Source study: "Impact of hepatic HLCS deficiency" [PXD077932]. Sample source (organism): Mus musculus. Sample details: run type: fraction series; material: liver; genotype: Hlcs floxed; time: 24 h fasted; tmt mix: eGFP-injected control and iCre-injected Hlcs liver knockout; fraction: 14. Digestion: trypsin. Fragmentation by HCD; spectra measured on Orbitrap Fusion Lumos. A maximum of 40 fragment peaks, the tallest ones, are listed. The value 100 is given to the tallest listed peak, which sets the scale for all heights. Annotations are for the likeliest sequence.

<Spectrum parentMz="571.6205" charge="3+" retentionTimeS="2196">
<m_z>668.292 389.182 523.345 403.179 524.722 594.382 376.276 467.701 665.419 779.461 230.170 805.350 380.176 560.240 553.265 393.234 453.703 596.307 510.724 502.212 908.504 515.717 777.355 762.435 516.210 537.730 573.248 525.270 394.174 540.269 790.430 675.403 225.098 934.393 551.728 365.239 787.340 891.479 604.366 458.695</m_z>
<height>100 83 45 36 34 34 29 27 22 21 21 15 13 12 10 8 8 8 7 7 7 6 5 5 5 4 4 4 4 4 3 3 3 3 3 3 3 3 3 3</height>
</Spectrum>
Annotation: 376.276: y1+ +K[TMT6plex]; 523.345: y2+ +F; 594.382: y3+ +A; 665.419: y4+ +A; 779.461: y5+ +N; 908.504: y6+ +E; 393.234: b1+ +[TMT6plex]-Y; 553.265: b2+ +C[Carbamidomethyl]; 668.292: b3+ +D; 805.350: b4+ +H; 403.179: b4++; 934.393: b5+ +E; 467.701: b5++; 524.722: b6++ +N; 560.240: b7++ +A; 762.435: y5-NH3+; 891.479: y6-NH3+; 787.340: b4-H2O+; 394.174: b4-H2O++; 458.695: b5-H2O++; 515.717: b6-H2O++; 516.210: b6-NH3++; 551.728: b7-NH3++; 365.239: a1+; 525.270: a2+; 777.355: a4+; 230.170: whole tag
Best hit: [TMT6plex]-YC[Carbamidomethyl]DHENAAFK[TMT6plex] 99%
Modified residues: a TMT 6/10/11-plex tag on the N-terminus, carbamidomethylation on C2 and a TMT 6/10/11-plex tag on K10; Elemental formula: C70[13C]8H115N17[15N]2O22S; Calculated mass: 1711.8394 Da; Backbone bonds with an ion: 9 of 9; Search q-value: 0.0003; Observed mass: 1711.840 Da; Order taken from the database: none